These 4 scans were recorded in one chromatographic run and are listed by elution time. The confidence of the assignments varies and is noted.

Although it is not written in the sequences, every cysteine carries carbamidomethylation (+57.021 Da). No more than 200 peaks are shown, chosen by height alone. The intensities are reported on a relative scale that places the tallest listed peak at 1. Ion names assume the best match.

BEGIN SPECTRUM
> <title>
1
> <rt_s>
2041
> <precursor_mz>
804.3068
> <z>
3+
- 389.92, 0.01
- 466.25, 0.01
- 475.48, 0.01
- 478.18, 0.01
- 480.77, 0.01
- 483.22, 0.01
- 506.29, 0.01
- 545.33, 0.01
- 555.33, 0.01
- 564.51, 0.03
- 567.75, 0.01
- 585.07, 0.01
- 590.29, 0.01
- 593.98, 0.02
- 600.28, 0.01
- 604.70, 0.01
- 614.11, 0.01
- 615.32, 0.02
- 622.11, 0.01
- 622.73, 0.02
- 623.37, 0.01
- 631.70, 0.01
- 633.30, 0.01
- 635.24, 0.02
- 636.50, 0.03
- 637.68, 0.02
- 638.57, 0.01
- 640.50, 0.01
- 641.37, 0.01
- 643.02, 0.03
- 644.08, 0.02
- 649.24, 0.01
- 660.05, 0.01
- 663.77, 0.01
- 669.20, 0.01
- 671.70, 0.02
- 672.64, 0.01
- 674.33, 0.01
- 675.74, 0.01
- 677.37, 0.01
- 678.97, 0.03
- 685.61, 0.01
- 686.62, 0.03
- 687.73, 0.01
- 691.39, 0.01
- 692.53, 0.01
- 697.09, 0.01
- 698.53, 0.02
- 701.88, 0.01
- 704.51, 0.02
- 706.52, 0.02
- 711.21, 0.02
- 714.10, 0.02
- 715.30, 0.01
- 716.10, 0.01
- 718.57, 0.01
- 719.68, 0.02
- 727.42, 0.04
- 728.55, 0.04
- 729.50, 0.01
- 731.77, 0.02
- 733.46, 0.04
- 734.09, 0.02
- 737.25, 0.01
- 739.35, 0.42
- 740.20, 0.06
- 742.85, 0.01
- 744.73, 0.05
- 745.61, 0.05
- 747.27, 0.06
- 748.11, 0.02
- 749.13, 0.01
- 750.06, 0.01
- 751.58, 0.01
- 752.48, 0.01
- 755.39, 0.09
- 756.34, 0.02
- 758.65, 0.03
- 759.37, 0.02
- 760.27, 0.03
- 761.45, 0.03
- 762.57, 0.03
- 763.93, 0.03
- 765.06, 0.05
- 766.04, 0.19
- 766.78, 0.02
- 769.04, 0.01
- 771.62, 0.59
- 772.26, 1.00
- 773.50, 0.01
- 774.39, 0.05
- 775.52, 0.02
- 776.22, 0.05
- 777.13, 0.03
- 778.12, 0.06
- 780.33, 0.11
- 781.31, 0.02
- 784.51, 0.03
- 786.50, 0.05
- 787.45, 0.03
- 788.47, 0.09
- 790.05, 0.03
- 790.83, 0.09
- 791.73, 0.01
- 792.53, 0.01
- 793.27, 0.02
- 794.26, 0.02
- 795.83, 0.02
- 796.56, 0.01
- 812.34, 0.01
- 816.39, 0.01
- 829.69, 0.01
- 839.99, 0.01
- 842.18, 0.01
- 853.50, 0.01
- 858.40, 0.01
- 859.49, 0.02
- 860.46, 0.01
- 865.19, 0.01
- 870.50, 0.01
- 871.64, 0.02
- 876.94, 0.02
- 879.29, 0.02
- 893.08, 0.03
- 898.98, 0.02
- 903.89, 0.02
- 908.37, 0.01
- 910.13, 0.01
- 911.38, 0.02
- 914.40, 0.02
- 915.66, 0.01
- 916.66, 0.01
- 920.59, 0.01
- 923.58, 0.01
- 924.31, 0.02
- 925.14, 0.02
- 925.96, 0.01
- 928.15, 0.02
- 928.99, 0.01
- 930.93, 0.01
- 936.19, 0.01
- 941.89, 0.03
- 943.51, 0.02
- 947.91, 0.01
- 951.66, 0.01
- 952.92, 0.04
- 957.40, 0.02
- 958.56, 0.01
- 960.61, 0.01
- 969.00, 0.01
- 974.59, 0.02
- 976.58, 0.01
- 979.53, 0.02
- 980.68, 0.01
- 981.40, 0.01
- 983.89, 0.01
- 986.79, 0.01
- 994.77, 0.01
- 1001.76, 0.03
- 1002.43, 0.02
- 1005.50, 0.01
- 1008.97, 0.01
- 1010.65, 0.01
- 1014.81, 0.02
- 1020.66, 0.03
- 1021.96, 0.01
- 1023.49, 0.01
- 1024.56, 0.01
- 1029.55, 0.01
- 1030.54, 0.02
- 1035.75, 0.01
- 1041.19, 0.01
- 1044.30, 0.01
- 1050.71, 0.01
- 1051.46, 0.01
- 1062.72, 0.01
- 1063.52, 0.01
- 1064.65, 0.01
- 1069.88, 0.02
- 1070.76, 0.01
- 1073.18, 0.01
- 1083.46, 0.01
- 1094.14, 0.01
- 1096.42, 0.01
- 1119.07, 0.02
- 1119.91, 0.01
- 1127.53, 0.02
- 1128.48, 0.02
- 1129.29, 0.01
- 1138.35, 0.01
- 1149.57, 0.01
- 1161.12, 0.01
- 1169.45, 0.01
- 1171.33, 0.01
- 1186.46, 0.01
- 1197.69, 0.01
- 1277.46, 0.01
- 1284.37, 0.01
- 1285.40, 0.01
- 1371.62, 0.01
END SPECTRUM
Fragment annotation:
* 876.94 = y14++
* 1119.07 = b18++
* 760.27 = y6-H3PO4
* 859.49 = y7-H3PO4
* 593.98 = b10-H3PO4++
* 678.97 = b12-H3PO4++
* 771.62 = precursor-H3PO4+++
* 860.46 = y7-H3PO4 isotope
Peptide matches:
* [Gln->pyro-Glu]-QRSHS[Phospho]HEDEDGIVS[Phospho]SEYHR, 0.40
* [Gln->pyro-Glu]-QRS[Phospho]HSHEDEDGIVS[Phospho]SEYHR, 0.35
* [Gln->pyro-Glu]-QRSHS[Phospho]HEDEDGIVSS[Phospho]EYHR, 0.15
* [Gln->pyro-Glu]-QRS[Phospho]HSHEDEDGIVSS[Phospho]EYHR, 0.10

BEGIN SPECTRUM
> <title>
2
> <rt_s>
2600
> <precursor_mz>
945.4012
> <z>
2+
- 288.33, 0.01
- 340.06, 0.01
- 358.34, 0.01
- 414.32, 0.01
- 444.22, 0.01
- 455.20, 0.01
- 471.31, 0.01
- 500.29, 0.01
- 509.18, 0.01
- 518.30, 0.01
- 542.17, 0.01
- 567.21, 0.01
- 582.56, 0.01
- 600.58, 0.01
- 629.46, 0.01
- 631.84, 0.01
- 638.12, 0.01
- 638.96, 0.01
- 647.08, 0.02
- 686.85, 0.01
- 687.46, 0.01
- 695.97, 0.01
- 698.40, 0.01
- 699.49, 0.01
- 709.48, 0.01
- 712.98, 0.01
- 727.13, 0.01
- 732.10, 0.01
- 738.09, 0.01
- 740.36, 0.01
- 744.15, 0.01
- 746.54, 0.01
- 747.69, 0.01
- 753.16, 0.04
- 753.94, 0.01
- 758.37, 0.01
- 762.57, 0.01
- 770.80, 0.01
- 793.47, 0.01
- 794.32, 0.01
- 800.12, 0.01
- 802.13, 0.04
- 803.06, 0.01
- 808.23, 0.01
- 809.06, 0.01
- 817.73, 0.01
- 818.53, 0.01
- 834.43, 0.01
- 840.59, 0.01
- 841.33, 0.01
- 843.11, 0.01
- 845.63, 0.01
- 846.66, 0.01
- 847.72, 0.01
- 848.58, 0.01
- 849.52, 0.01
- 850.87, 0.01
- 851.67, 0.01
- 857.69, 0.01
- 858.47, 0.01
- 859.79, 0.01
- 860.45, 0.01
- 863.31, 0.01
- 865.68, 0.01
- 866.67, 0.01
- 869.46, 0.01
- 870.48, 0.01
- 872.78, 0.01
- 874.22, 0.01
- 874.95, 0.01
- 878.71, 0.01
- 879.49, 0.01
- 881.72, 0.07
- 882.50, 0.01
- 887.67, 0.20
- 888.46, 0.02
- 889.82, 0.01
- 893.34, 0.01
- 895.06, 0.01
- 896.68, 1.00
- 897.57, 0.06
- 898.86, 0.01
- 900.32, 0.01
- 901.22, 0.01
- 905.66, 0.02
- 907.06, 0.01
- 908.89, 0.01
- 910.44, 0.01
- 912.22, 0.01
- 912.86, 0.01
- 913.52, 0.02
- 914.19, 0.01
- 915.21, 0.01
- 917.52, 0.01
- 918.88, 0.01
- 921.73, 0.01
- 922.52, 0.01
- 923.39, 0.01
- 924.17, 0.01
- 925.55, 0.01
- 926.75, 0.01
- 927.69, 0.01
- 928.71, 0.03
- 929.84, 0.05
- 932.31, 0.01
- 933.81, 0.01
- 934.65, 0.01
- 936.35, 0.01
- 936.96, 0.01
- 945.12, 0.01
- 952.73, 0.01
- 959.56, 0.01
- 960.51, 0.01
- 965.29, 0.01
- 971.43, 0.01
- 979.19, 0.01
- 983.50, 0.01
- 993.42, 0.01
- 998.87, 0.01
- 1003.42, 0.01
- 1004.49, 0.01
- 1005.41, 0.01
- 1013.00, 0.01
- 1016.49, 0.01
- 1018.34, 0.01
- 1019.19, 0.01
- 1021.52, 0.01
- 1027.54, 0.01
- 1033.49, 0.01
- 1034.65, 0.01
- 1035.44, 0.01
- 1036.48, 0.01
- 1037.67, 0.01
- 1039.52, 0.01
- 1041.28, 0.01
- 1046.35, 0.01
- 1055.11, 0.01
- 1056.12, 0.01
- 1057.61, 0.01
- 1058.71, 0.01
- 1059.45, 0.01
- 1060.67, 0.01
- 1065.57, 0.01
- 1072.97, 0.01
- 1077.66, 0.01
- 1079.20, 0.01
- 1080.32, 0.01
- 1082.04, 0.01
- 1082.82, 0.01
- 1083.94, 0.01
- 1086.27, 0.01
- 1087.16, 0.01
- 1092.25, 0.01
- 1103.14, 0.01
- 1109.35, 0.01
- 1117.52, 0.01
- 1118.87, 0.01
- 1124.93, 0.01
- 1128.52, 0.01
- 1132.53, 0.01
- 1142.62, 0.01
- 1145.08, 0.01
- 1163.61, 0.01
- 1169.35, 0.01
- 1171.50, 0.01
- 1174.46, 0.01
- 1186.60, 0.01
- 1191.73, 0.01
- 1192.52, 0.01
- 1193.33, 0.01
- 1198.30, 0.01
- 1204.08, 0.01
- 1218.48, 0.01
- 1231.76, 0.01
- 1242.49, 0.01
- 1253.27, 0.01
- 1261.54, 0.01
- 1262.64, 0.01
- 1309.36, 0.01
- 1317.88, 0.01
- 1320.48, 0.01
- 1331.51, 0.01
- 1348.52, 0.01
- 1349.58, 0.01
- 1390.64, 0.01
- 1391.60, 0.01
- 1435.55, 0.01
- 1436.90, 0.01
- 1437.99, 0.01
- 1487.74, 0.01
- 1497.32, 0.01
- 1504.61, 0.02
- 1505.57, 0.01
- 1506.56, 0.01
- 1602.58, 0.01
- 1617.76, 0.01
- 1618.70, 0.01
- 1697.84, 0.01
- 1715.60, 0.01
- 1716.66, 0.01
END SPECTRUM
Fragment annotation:
* 647.08 = y11-H3PO4++
* 896.68 = precursor-H3PO4++
Peptide matches:
* TGEPDEEEGTFRS[Phospho]SIR, 0.35
* TGEPDEEEGTFRSS[Phospho]IR, 0.35
* TGEPDEEEGT[Phospho]FRSSIR, 0.25

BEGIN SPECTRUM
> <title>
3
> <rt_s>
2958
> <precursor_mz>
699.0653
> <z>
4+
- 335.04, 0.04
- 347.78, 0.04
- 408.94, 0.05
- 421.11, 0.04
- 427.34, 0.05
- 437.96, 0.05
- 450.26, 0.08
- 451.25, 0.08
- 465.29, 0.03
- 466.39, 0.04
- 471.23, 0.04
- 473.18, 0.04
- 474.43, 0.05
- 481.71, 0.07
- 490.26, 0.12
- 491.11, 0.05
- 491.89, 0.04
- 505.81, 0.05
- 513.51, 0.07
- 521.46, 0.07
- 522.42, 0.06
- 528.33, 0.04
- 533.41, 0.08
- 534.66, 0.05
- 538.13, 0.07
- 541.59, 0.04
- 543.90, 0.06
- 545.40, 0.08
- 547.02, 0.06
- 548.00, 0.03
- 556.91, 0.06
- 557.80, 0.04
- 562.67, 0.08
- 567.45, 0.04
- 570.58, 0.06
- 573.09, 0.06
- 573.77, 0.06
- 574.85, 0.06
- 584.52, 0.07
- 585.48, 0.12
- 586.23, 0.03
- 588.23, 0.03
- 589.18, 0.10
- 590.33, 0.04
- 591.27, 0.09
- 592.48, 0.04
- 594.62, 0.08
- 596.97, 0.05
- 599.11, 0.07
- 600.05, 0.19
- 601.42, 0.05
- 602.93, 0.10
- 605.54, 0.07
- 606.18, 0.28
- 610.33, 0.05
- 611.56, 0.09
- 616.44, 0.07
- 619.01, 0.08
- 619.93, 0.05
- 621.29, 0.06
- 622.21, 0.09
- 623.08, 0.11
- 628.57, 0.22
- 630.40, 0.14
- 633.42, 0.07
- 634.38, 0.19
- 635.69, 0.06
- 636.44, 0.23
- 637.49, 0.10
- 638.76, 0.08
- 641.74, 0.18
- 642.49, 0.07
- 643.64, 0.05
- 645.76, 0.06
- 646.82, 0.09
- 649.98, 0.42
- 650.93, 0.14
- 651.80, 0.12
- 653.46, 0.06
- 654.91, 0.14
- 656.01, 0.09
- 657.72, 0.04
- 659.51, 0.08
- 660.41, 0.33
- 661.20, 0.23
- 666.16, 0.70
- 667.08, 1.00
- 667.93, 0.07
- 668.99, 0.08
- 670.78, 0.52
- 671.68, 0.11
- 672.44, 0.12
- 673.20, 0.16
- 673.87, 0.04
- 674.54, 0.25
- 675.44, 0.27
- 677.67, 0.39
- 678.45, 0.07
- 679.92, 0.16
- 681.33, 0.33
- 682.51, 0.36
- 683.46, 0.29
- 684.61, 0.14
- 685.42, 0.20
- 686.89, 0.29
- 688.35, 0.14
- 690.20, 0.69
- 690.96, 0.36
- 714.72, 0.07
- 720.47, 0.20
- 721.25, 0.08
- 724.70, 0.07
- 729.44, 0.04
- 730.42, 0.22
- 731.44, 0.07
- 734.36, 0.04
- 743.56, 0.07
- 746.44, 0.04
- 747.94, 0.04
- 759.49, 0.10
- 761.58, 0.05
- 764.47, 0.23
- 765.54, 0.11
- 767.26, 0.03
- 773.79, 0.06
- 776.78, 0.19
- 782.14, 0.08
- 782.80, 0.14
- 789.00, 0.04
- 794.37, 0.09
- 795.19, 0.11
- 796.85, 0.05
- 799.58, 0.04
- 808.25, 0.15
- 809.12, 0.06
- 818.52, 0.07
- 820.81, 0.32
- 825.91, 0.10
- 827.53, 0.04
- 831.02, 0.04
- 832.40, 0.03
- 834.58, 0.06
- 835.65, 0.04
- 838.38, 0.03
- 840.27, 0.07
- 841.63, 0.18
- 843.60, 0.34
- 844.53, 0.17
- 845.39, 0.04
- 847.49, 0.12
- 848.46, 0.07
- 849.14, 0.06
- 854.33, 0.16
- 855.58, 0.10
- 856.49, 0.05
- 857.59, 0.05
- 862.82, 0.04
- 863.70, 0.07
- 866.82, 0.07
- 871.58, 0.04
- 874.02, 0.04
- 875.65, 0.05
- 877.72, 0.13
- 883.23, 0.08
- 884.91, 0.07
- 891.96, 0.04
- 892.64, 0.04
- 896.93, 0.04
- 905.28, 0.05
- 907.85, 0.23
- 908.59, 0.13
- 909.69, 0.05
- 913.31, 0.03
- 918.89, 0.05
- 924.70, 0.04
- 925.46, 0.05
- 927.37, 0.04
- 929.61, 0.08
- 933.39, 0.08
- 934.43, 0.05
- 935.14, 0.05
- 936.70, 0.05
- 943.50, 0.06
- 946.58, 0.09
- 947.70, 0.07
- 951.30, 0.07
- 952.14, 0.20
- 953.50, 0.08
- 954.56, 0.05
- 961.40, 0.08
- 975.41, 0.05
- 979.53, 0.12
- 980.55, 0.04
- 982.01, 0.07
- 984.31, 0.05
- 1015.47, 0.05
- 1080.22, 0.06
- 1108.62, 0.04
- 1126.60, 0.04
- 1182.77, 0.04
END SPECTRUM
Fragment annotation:
* 450.26 = y4
* 636.44 = y5 +W
* 764.47 = y6 +Q
* 979.53 = y8 +SQ
* 1108.62 = y9 +E
* 808.25 = b14++
* 843.60 = b15++ +A
* 677.67 = b18+++ +ESQ
* 820.81 = b21+++ +QWD
* 730.42 = b7-NH3
* 637.49 = y5 isotope
* 731.44 = b7-NH3 isotope
* 765.54 = y6 isotope
* 980.55 = y8 isotope
Peptide matches:
* RPPSPDPNTKVS[Phospho]EEAESQQWDTSK, 0.45
* RPPS[Phospho]PDPNTKVSEEAESQQWDTSK, 0.30
* RPPSPDPNT[Phospho]KVSEEAESQQWDTSK, 0.25

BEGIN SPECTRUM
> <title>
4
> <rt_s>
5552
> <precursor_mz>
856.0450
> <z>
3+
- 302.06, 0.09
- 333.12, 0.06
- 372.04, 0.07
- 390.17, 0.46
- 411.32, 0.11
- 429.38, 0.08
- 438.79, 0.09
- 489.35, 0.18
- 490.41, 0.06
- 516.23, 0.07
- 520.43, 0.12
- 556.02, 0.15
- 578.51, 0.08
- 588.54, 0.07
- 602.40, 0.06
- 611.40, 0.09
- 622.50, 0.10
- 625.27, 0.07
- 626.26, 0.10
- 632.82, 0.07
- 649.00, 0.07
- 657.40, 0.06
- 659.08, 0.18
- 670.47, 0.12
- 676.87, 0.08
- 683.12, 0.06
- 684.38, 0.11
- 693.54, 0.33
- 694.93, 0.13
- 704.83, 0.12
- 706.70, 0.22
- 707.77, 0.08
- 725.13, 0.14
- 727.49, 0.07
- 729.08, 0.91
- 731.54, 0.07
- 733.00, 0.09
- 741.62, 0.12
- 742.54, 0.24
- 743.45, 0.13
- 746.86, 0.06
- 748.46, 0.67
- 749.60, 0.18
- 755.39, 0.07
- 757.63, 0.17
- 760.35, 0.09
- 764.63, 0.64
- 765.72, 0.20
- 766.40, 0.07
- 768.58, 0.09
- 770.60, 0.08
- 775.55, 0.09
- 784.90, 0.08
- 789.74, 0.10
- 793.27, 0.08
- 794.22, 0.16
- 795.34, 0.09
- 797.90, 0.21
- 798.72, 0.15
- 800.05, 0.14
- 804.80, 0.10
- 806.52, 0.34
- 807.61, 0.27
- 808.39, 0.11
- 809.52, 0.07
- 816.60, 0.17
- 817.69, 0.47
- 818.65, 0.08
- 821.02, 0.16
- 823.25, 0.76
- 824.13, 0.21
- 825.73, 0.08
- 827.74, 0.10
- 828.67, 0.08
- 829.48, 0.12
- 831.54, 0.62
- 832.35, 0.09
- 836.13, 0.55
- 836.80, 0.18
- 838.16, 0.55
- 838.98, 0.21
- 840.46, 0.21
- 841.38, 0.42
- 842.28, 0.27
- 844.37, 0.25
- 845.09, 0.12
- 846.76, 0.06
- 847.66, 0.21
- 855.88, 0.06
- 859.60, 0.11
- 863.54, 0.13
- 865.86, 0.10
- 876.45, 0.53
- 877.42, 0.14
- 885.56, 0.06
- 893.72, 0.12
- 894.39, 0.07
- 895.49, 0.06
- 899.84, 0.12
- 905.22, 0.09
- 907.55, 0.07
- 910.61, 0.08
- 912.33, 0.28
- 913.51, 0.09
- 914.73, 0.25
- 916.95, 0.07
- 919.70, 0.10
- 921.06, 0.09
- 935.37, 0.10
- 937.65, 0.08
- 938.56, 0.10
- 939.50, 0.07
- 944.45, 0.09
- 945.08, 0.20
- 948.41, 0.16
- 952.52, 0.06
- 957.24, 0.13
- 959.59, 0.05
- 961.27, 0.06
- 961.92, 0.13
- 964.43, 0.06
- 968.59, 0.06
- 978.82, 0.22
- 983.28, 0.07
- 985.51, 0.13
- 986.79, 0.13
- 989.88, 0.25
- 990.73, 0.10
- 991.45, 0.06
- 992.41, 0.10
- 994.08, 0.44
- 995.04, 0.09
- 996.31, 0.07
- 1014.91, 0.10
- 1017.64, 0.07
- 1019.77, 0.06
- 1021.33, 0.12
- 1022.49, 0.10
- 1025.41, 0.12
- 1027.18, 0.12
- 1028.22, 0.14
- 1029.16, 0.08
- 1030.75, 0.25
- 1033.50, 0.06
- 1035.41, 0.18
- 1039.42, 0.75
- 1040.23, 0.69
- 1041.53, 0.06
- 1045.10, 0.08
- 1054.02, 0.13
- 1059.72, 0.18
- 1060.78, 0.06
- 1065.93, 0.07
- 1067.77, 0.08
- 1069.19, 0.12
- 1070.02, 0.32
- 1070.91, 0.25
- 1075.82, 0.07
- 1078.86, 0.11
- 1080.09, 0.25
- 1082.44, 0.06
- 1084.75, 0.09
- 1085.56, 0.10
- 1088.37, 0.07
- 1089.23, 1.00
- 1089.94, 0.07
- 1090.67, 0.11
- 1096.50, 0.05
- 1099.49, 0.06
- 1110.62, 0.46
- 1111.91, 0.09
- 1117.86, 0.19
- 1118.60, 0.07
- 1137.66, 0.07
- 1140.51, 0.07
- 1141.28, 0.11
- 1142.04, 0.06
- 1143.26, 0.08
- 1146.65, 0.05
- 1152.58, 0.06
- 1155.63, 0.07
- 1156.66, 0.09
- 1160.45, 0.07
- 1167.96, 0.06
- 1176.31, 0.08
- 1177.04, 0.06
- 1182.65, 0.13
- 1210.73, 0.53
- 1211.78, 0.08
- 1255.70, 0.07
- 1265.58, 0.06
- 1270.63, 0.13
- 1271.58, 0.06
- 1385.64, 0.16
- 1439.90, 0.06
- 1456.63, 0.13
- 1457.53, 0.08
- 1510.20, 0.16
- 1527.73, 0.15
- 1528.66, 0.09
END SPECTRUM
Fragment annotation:
* 333.12 = y3 +GEK
* 390.17 = y4 +G
* 489.35 = y5 +V
* 748.46 = y7 +CV
* 876.45 = y8 +Q
* 1110.62 = y10 +AY
* 649.00 = y12++ +DA
* 961.92 = y17++
* 429.38 = b4
* 516.23 = b5 +S
* 1155.63 = b10
* 1270.63 = b11 +D
* 1385.64 = b12 +D
* 693.54 = b12++
* 1456.63 = b13 +A
* 729.08 = b13++
* 1527.73 = b14 +A
* 764.63 = b14++
* 989.88 = b17++ +YQC
* 1089.23 = b19++ +VV
* 1210.73 = b22++ +GGE
* 411.32 = b4-H2O
* 1039.42 = y9 or b18++
* 823.25 = precursor-H3PO4+++
* 490.41 = y5 isotope
* 749.60 = y7 isotope
* 877.42 = y8 isotope
* 1271.58 = b11 isotope
* 1457.53 = b13 isotope
* 1528.66 = b14 isotope
Peptide matches:
* TLTISQCS[Phospho]LADDAAYQCVVGGEK, 0.45
* TLTIS[Phospho]QCSLADDAAYQCVVGGEK, 0.40
* TLT[Phospho]ISQCSLADDAAYQCVVGGEK, 0.10
* T[Phospho]LTISQCSLADDAAYQCVVGGEK, 0.05

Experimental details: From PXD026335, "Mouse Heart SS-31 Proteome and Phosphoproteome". Species: Mus musculus. Sample details: material: heart; extract: phosphopeptide enrichment (Fe-IMAC); method: LTQ Orbitrap Velos, CID ion trap MS/MS. The protease used was trypsin. Frag. method: CID. Expect fragment mass errors of up to 0.5 m/z.